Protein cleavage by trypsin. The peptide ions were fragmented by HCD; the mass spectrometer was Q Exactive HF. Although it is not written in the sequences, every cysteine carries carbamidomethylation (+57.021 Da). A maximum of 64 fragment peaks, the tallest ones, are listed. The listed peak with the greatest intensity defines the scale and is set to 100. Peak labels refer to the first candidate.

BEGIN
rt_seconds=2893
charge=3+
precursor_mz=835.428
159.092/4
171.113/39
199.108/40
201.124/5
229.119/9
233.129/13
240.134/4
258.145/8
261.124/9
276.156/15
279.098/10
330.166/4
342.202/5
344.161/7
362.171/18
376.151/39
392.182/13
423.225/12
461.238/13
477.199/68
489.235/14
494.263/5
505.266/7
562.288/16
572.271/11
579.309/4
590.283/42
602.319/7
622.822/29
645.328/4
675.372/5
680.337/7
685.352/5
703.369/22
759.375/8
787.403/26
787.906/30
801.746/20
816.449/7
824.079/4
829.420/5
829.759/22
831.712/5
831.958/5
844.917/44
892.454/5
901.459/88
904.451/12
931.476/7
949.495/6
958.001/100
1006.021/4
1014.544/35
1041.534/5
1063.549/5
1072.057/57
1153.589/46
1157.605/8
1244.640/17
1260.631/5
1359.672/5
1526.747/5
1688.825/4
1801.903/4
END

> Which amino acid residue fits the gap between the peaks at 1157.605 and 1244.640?
The gap amounts to 87.035; the matching residue is serine (S) at residue mass 87.032.

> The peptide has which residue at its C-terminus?
Lysine, K.

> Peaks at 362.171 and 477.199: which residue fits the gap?
gap=115.028; residue=aspartate (D); residue mass=115.027

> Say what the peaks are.
y2 +EK 276.156; y3 +F 423.225; y4 +A 494.263; y8 904.451; y10 +PR 1157.605; y10(2+) 579.309; y11 +S 1244.640; y11(2+) 622.822; y12 +D 1359.672; y12(2+) 680.337; y13(2+) +K[hydroxyisobutyryl] 787.403; y14 +D 1688.825; y14(2+) 844.917; y15 +I 1801.903; y15(2+) 901.459; y16(2+) +I 958.001; y17(2+) +I 1014.544; y18(2+) +D 1072.057; y19(2+) +Y 1153.589; y20(3+) +P 801.746; b2 +TP 199.108; b3 +Y 362.171; b4 +D 477.199; b5 +I 590.283; b6 +I 703.369; b7 +I 816.449; b8 +D 931.476; b10 +K[hydroxyisobutyryl]D 1260.631; b17(2+) 1006.021; b18(2+) +A 1041.534; y2-18 258.145; y15-18(2+) 892.454; y16-17(2+) 949.495; y18-17(2+) 1063.549; b3-18 344.161; b5-18 572.271; b6-18 685.352; a2 171.113; a5 562.288; a6 675.372; precursor-18(3+) 829.420; precursor-17(3+) 829.759; internal DI-28 201.124; internal DI 229.119; internal PY-28 233.129; internal PY 261.124; internal YD 279.098; internal DK[hydroxyisobutyryl] 330.166; internal DII 342.202; internal PYD 376.151; internal YDI 392.182; internal PYDI 489.235; internal YDII 505.266; internal PYDII 602.319; y13(2+) M+1 787.906

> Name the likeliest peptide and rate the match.
#1 TPYDIIIDK[hydroxyisobutyryl]DSPRPGQQAFEK (90%)